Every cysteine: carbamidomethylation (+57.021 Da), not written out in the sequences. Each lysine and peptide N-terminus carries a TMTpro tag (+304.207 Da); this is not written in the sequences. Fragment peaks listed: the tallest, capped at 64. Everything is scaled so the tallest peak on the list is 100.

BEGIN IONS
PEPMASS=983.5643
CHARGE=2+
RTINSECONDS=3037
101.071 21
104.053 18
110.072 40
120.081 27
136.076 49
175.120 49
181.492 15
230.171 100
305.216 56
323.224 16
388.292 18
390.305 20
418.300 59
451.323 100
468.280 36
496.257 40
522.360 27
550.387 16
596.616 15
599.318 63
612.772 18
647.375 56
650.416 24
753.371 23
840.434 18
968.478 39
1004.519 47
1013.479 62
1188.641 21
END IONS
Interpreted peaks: 451.323 y1+ +K; 522.360 y2+ +A; 650.416 y3+ +Q; 418.300 b1+ +L; 647.375 b3+ +ND; 1004.519 b6+ +LED; 1188.641 b8+ +AL; 390.305 a1+; 101.071 imm. Q; 305.216 tag ion
Peptide call: LNDLEDALQQAK
Probability correct: 0.99
Chemical formula: C73[13C]14H146N18[15N]4O28
Mass error: +5.7 ppm
Neutral mass: 1965.114 Da
Order taken from the database: N2-D3, L4-D6, A7-L8

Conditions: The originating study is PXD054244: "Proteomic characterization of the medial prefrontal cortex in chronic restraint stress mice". In terms of species, the sample is from Mus musculus. Sample details: material: medial prefrontal cortex. Proteolytic enzyme: trypsin. Instrument | Orbitrap Fusion Lumos.